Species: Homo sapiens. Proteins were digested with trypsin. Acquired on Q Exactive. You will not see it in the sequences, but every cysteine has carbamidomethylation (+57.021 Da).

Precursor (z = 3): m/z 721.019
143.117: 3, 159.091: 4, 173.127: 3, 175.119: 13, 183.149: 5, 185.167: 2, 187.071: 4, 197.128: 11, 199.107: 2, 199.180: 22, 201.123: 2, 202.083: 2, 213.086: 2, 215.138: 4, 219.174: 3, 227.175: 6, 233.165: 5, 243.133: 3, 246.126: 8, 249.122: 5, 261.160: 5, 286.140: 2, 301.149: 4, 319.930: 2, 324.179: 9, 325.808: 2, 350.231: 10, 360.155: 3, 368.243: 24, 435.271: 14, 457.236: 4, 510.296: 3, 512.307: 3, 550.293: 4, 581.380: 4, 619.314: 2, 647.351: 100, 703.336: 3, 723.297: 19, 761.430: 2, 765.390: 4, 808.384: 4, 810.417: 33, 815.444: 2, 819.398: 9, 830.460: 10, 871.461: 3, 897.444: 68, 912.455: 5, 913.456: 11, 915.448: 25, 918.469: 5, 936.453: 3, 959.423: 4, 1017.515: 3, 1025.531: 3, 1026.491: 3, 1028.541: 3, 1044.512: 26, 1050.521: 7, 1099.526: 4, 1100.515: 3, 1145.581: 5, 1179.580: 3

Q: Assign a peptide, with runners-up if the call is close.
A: LIGEVSSGSGETFSYPDFLR
Estimated probability: 99%

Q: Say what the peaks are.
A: 175.119 y1 | 435.271 y3 | 550.293 y4 | 647.351 y5 | 324.179 y5++ | 810.417 y6 | 897.444 y7 | 1044.512 y8 | 227.175 b2 | 512.307 b5 | 959.423 y18-NH3++ | 1099.526 b12-H2O | 199.180 a2 | 187.071 internal-GE | 202.083 internal-GSG | 213.086 internal-PD | 233.165 internal-FL-CO | 249.122 internal-TF | 261.160 internal-FL | 286.140 internal-GEV | 360.155 internal-PDF

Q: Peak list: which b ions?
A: b2 and b5.

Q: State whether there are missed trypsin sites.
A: None were missed.